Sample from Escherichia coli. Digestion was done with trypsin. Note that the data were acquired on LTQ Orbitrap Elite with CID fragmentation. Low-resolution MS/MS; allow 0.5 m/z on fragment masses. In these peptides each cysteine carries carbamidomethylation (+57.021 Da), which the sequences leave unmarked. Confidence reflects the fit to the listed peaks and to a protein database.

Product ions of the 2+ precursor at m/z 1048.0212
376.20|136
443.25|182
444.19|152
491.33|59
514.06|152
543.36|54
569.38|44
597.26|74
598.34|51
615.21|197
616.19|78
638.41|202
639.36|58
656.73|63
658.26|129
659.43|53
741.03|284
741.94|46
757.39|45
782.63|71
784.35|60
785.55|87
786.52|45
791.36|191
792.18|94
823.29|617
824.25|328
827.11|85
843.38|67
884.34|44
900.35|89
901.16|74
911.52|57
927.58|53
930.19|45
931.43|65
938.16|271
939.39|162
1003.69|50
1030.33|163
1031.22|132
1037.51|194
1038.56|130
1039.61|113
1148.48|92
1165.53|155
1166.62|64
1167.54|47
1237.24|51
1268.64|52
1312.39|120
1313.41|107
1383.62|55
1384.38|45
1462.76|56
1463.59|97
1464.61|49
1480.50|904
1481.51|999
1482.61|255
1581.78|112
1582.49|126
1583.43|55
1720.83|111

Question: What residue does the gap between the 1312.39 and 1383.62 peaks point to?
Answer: For a gap of 71.23, the match is alanine (A), with residue mass 71.04.

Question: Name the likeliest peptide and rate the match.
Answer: (-17.03)-QAIFATPAFQVDGKFDNSR 0.99

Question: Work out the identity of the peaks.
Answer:
ion	m/z
y3	376.20
b4	443.25
y4	491.33
b5	514.06
b6-H2O	597.26
b6	615.21
b6 13C	616.19
y5	638.41
y5 13C	639.36
y11++	656.73
y13++	741.03
y14++	791.36
y7	823.29
y7 13C	824.25
y15++	827.11
y16++	900.35
y8	938.16
y9	1037.51
y9 13C	1038.56
y10-NH3	1148.48
y10	1165.53
y10 13C	1166.62
y11	1312.39
y11 13C	1313.41
y12	1383.62
y13-H2O	1462.76
y13-NH3	1463.59
y13-NH3 13C	1464.61
y13	1480.50
y13 13C	1481.51
y14	1581.78

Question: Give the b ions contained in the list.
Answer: b4, b5 and b6.